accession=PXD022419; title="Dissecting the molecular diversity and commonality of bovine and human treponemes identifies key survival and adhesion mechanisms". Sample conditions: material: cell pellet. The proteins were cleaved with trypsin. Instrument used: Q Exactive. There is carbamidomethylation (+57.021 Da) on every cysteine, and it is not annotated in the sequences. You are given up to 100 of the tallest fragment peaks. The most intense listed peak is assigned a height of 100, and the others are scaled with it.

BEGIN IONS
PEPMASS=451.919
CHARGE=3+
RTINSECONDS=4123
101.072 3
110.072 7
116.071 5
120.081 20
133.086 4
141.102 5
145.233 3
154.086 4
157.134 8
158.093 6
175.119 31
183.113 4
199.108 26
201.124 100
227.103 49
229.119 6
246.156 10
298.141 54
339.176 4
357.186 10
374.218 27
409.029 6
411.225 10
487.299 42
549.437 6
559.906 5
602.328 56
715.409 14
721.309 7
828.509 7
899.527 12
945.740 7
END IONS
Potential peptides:
1. DLPEALLDLQAR, probability 99%
Formula: C59H100N16O20; Matched intensity: 82%; Backbone bonds with an ion: 8 of 11; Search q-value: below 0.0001; Protein: PASTA domain-containing protein (HMPREF9195_02213, A0AA87NNZ9); Residues: 55-66; Stretches of unproven order: D1-L2, P3-E4, A5-L6
Fragment assignments: 175.119 (y1+) | 246.156 (y2+) | 374.218 (y3+) | 487.299 (y4+) | 602.328 (y5+) | 715.409 (y6+) | 899.527 (y8+) | 229.119 (b2+) | 158.093 (y1-NH3+) | 357.186 (y3-NH3+) | 201.124 (a2+) | 199.108 (PE-CO internal) | 227.103 (PE internal) | 298.141 (PEA internal) | 411.225 (LPEA internal) | 101.072 (imm. Q)